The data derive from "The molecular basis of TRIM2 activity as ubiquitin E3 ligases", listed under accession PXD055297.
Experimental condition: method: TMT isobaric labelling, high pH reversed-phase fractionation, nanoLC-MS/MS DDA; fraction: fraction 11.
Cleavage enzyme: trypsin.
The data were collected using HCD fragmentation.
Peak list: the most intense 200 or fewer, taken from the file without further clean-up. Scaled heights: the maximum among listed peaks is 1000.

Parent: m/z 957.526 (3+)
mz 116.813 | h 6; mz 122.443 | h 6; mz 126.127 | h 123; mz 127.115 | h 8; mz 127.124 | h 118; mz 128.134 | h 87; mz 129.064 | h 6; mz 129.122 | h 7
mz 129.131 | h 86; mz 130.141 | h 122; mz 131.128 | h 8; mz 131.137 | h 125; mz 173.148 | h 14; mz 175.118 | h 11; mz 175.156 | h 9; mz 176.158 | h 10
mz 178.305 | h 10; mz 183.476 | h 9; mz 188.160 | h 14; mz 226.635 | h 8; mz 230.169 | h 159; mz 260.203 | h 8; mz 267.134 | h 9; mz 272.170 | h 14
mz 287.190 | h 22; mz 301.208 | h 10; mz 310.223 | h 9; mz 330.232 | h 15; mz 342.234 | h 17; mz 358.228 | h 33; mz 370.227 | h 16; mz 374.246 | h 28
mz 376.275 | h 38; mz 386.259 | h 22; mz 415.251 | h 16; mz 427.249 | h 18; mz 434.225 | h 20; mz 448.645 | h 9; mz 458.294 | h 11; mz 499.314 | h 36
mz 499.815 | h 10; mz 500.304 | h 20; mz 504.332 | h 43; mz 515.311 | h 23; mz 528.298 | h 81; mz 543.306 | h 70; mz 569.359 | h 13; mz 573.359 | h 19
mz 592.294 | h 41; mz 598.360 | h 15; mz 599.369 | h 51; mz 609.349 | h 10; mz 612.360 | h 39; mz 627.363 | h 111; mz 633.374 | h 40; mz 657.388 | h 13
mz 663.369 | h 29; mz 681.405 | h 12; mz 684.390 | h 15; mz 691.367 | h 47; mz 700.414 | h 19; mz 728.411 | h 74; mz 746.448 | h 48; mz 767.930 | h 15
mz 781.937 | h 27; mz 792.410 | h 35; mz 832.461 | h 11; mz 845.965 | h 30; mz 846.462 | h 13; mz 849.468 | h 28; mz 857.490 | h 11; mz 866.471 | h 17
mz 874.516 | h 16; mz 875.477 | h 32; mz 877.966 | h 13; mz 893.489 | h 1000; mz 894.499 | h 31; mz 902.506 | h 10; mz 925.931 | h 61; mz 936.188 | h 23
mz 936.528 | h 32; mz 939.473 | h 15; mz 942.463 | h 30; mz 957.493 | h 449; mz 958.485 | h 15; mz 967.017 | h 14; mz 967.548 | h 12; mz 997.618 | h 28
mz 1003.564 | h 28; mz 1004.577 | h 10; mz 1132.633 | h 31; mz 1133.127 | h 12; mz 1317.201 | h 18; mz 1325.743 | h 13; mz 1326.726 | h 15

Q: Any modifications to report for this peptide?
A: Yes; a TMT 6/10/11-plex tag on the N-terminus, a TMT 6/10/11-plex tag on K5, oxidation on M8 and a TMT 6/10/11-plex tag on K18.

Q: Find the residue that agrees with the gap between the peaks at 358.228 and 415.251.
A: The difference is 57.023, which corresponds to glycine (G), residue mass 57.021.

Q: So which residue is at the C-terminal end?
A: Lysine, written K.

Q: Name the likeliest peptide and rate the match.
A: [+229.1629]-QGQPK[+229.1629]PEM[+15.9949]QQQLEQLEQK[+229.1629]
Conf.: 99%

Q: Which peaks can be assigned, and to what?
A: 126.127 reporter ion | 127.124 reporter ion | 128.134 reporter ion | 129.131 reporter ion | 130.141 reporter ion | 131.137 reporter ion | 230.169 intact tag | 330.232 a1+ | 358.228 b1+ | 376.275 y1+ | 415.251 b2+ | 499.314 b5++ | 499.815 b5++ isotope | 504.332 y2+ | 515.311 a3+ | 543.306 b3+ | 612.360 b7++ | 633.374 y3+ | 857.490 y5-NH3+ | 874.516 y5+ | 877.966 b11++ | 936.188 prec-CH4SO+++ | 936.528 prec-CH4SO+++ isotope | 997.618 b5+ | 1003.564 y6+

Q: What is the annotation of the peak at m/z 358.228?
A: You are looking at b1+ at m/z 358.228, which corresponds to the first residue (Q), charge 1+.